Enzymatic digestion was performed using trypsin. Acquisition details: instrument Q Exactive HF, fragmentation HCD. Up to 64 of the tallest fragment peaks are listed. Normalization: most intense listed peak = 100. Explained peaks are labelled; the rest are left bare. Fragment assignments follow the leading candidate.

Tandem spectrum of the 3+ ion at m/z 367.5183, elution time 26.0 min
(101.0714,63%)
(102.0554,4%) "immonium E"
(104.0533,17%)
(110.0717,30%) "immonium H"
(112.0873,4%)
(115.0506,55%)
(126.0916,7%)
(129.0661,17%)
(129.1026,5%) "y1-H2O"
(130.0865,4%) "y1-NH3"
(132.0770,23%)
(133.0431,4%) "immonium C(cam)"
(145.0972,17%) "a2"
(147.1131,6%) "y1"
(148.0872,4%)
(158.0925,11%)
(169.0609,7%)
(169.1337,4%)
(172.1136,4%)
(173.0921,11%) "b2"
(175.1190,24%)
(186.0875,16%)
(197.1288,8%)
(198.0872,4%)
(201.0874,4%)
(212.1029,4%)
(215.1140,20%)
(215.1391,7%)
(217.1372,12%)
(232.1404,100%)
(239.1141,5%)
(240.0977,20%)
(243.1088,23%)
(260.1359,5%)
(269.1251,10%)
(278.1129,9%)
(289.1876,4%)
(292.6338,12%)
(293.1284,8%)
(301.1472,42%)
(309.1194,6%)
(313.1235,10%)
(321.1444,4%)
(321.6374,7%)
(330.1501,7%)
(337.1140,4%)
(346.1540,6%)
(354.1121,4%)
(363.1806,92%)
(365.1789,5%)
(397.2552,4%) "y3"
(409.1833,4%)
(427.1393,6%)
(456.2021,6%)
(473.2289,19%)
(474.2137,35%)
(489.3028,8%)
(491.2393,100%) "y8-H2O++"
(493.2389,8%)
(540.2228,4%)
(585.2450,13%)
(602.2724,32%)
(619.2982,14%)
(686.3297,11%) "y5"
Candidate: TAEIC[Carbamidomethyl]EHLK 0.90
Elemental formula: C46H77N13O16S
Measured neutral mass: 1099.533 Da